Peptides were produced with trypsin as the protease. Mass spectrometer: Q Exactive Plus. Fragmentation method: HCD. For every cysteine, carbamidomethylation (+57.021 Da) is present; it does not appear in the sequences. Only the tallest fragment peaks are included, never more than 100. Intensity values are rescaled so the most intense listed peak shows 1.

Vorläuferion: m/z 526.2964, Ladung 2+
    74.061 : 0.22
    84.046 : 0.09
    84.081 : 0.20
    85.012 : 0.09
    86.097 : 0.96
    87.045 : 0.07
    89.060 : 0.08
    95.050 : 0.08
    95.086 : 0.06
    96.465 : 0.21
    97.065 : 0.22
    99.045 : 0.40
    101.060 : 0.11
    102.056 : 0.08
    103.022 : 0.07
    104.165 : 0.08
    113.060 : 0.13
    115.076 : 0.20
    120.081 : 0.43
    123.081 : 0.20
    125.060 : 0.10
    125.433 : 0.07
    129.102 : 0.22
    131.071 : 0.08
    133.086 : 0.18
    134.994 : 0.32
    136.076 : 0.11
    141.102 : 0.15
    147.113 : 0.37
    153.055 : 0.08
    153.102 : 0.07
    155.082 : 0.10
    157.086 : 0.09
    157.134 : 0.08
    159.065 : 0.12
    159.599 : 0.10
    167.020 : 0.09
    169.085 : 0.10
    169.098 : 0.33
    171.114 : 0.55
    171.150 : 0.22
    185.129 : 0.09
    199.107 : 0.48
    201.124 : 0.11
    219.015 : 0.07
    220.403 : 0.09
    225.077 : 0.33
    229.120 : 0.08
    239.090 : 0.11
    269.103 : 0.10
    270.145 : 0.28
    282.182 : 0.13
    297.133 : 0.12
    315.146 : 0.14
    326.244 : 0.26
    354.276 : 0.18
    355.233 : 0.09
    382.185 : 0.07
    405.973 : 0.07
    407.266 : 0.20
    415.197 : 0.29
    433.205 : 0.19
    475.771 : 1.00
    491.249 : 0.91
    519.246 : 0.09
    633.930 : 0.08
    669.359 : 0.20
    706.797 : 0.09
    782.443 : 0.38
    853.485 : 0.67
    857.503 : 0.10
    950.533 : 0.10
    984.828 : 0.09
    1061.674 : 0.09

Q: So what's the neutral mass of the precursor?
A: 1050.578 Da [(m/z − 1.00728) × 2].

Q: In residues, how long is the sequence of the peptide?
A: 9 residues.

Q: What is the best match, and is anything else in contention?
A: TPALFDFLK, confident

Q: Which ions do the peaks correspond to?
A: 74.061 is a1, 84.081 is imm. K-NH3, 86.097 is imm. L/I, 120.081 is imm. F, 129.102 is y1-H2O, 147.113 is y1, 171.114 is a2, 199.107 is b2, 270.145 is b3, 282.182 is int(PAL), 407.266 is y3, 475.771 is y8^2, 669.359 is y5, 782.443 is y6, 853.485 is y7, 950.533 is y8